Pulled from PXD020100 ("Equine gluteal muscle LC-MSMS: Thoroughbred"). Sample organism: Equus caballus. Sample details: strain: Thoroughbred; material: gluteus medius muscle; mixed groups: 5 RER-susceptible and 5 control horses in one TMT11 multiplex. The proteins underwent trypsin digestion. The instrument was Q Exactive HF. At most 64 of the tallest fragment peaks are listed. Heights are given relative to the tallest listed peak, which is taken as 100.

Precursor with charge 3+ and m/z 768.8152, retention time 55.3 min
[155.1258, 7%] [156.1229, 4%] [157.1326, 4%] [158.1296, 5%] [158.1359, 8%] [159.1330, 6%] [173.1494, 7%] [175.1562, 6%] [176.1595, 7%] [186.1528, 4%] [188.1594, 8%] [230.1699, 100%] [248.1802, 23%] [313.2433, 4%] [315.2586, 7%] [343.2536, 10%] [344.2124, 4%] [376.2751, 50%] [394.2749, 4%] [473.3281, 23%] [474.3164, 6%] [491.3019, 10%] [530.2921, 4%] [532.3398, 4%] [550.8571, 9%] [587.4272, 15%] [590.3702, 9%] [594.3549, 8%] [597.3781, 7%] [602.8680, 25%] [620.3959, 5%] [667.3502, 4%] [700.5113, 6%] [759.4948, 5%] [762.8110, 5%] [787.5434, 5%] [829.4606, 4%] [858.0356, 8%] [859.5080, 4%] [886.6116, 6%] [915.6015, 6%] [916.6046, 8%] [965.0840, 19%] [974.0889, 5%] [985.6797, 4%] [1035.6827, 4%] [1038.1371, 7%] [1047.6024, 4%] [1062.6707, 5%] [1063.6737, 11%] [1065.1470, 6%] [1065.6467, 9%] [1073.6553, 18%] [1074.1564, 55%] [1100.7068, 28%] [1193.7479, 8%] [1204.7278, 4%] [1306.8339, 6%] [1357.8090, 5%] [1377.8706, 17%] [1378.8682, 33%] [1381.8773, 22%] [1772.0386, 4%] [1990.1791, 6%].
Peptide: [TMT6plex]-K[TMT6plex]LSVVDQEK[TMT6plex]VDK[TMT6plex]
Assignment confidence: secure
Matched intensity: 45%
Bonds covered: 10 of 11
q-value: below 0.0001
Protein: Beta-enolase (ENO3, F7C959)
Observed mass: 2303.424 Da
Stretches of unproven order: Q7-E8
Assignments:
376.2751: y(1)+
491.3019: y(2)+
590.3702: y(3)+
474.3164: y(4)++
1204.7278: y(6)+
602.8680: y(6)++
859.5080: y(11)++
587.4272: b(1)+
700.5113: b(2)+
787.5434: b(3)+
394.2749: b(3)++
886.6116: b(4)+
985.6797: b(5)+
1100.7068: b(6)+
550.8571: b(6)++
1357.8090: b(8)+
858.0356: b(9)++
965.0840: b(11)++
594.3549: y(6)-NH3++
762.8110: precursor-H2O+++
230.1699: intact tag